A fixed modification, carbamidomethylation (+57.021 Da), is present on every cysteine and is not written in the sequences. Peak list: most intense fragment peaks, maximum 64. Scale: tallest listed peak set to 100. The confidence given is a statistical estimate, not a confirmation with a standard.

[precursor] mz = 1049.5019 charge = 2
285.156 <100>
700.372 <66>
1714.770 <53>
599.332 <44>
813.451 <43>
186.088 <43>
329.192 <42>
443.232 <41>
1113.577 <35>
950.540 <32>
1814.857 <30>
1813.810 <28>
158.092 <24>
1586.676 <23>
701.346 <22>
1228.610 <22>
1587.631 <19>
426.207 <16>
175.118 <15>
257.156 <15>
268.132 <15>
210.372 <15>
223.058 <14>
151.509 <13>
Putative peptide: NAVVGANEDDYHLTGVNPGR 99%
PTMs: none
Explained intensity: 78%
Cleavages seen: 11 of 19
Protein match: Proline--tRNA ligase (proS, Q97SR1)
Precursor neutral mass: 2096.989 Da
Marked peaks: a2 at 158.092, y1 at 175.118, b2 at 186.088, a3 at 257.156, b3-17 at 268.132, b3 at 285.156, y3 at 329.192, y4-17 at 426.207, y4 at 443.232, y6 at 599.332, y7 at 700.372, y8 at 813.451, y10 at 1113.577, y11 at 1228.610, y16 at 1714.770, y17 at 1813.810

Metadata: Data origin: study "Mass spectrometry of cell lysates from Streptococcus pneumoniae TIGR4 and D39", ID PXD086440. The study covers Streptococcus pneumoniae TIGR4 and Streptococcus pneumoniae D39. Sample details: strain: TIGR4; genotype: wild type; material: cell lysate; extract: size-exclusion fractions 4-5, >10 kDa, SDS-PAGE band. Protease: trypsin. The instrument in this experiment was Q Exactive HF.